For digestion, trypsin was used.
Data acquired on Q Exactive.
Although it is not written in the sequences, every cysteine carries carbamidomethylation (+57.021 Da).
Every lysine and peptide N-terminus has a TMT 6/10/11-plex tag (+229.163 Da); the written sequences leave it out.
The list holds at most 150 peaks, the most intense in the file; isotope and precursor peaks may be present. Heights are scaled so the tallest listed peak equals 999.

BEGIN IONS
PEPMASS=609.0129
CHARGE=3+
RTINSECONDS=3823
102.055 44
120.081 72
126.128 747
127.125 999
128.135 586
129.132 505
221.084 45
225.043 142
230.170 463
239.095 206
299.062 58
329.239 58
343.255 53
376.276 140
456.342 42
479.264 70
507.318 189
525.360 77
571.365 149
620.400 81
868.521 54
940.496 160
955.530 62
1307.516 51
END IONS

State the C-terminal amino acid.
Lysine, written K.

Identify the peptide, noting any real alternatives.
ILDRDDFTIMK
Certainty: confident

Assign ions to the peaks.
127.125 -> tag reporter; 126.128 -> tag reporter; 128.135 -> tag reporter; 129.132 -> tag reporter; 230.170 -> whole tag; 507.318 -> y2+; 940.496 -> b6-NH3+; 571.365 -> b3+; 376.276 -> y1+; 620.400 -> y3+; 120.081 -> immonium F; 479.264 -> b6++; 868.521 -> y5+; 343.255 -> b1+; 456.342 -> b2+